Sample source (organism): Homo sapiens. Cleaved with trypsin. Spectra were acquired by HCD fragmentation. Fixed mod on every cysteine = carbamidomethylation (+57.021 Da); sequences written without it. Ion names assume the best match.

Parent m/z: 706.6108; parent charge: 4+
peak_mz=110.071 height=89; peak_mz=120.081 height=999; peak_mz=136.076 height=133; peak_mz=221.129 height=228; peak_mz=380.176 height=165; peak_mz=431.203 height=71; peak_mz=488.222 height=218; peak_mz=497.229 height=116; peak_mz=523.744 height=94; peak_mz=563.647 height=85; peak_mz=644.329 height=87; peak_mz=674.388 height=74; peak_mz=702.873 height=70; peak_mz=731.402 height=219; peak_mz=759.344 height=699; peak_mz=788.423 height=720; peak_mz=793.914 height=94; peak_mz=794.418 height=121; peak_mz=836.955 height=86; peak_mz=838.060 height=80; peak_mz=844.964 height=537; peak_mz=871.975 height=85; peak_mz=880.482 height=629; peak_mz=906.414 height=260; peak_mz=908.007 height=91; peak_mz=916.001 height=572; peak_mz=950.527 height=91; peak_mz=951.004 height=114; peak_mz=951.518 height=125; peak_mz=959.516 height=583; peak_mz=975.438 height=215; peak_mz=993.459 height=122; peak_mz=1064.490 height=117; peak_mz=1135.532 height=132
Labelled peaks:
674.388: y11 2+
731.402: y12 2+
788.423: y13 2+
844.964: y14 2+
563.647: y14 3+
880.482: y15 2+
916.001: y16 2+
959.516: y17 2+
644.329: b5
759.344: b6
380.176: b6 2+
906.414: b7
993.459: b8
497.229: b8 2+
1064.490: b9
1135.532: b10
871.975: y15-NH3 2+
950.527: y17-H2O 2+
951.004: y17-NH3 2+
975.438: b8-H2O
488.222: b8-H2O 2+
523.744: b9-H2O 2+
120.081: imm F
Potential peptides:
#1 ERLMNDFSAALNNFQAVQRRVSEK (prob. 0.90)
Modifications: none | Formula: C120H195N39O38S | Calculated mass: 2822.4246 Da | Precursor error: -3.7 ppm | Matched intensity: 85% | From protein: Syntaxin-12 (STX12, Q86Y82) | Residues: 104-127 | Organism: Homo sapiens | Precursor neutral mass: 2822.414 Da | Order not shown by the fragments: E1-N5, F14-K24